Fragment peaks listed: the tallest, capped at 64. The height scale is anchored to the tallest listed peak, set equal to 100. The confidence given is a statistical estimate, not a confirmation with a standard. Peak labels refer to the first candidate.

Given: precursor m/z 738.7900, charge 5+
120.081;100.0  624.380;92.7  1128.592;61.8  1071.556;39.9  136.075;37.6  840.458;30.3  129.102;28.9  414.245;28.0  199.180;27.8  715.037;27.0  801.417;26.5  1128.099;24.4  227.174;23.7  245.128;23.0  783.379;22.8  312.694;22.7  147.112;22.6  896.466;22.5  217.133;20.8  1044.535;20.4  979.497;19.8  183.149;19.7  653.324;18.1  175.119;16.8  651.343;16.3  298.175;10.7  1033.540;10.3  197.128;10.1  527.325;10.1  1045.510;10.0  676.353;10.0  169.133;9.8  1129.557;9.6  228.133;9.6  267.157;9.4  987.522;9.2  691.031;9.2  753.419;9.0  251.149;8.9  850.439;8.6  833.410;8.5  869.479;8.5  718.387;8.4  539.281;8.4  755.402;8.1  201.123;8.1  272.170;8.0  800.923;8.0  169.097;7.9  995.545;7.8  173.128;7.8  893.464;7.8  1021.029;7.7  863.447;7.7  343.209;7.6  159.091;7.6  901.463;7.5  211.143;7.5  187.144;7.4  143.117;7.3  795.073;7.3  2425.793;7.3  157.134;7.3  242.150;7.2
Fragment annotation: immonium F at 120.081; immonium Y at 136.075; int AP at 169.097; y1 at 175.119; int LP-CO at 183.149; int LP at 211.143; int PF-CO at 217.133; int VQ at 228.133; int QL at 242.150; int PF at 245.128; y2 at 272.170; y6²⁺ at 312.694; y3 at 343.209; y4 at 414.245; y5 at 527.325; y6 at 624.380; b17³⁺ at 653.324; b18³⁺ at 691.031; y7 at 753.419; b14-H2O²⁺ at 783.379; y15-H2O²⁺ at 801.417; y8 at 840.458; b17²⁺ at 979.497; y9 at 987.522; b9 at 1033.540; y10 at 1044.535; b19²⁺ at 1071.556; b20²⁺ at 1128.099; b20²⁺+i at 1128.592
Assignment: VVQGHRQLDSYKN[Deamidated]GFLNLALPFFGFSEPLAAPR
Confidence in the match: moderate, 75%
Other possibilities: VVQGHRQLDSYKNGFLN[Deamidated]LALPFFGFSEPLAAPR - very weak, 10%
The fragments leave the site open.
Organism: Homo sapiens | Observed mass: 3688.914 Da

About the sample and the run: organism=Homo sapiens. Peptides were produced with trypsin as the protease. Dissociation method: HCD.